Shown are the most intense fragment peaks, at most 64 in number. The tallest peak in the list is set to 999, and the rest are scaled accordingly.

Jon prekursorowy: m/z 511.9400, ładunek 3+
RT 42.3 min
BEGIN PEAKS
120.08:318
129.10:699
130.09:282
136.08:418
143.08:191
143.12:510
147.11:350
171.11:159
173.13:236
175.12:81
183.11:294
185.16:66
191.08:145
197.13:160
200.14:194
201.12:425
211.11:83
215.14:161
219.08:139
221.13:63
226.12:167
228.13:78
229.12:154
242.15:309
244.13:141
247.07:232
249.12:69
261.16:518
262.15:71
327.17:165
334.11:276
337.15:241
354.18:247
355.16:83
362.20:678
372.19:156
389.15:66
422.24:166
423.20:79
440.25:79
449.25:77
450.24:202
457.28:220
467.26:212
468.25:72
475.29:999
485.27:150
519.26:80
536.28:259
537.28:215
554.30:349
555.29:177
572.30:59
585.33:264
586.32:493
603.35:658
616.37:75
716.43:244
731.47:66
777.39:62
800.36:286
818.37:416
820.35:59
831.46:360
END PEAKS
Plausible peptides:
1) QVGSISMDLQLTNK (prob. 90%)
Mods: none | Molecular formula: C64H112N18O23S | Precursor mass error: +7.4 ppm | From protein: AP-1 complex subunit beta-1 (AP1B1, Q10567) | Protein positions: 741-754 | Species: Homo sapiens | Stretches of unproven order: Q1-V2, G3-S4
Identified fragments: 147.11 y1, 261.16 y2, 362.20 y3, 475.29 y4, 603.35 y5, 716.43 y6, 831.46 y7, 228.13 b2, 372.19 b4, 485.27 b5, 572.30 b6, 818.37 b8, 129.10 y1-H2O, 130.09 y1-NH3, 244.13 y2-NH3, 457.28 y4-H2O, 585.33 y5-H2O, 586.32 y5-NH3, 211.11 b2-NH3, 354.18 b4-H2O, 355.16 b4-NH3, 467.26 b5-H2O, 554.30 b6-H2O, 800.36 b8-H2O, 200.14 a2, 173.13 int. SI-CO, 183.11 int. SI-H2O, 191.08 int. SM-CO, 197.13 int. LT-H2O, 201.12 int. SI, 215.14 int. LT, 219.08 int. SM, 229.12 int. DL, 242.15 int. LQ, 247.07 int. MD, 334.11 int. SMD

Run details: The biological source of the sample is Homo sapiens. Digestion enzyme: trypsin. Fragmentation used: HCD.